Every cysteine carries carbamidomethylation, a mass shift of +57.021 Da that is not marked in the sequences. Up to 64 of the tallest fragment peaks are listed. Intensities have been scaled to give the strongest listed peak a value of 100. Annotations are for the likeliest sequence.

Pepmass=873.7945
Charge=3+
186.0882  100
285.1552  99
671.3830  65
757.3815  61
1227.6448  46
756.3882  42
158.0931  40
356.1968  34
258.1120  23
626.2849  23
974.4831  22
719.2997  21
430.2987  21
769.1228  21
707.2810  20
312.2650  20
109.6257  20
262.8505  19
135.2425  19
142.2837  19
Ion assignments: 671.3830: y7+, 1227.6448: y12+, 186.0882: b2+, 285.1552: b3+, 356.1968: b4+, 158.0931: a2+
What it could be:
1) NAVAADIVSPGHIFPLM(ox)AQPGGTLAR	tentative
Observed mass: 2618.362 Da

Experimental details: Proteolysis: trypsin. Acquired on Orbitrap Fusion. Processing: isotope clusters collapsed and converted to charge 1; other peaks left as measured.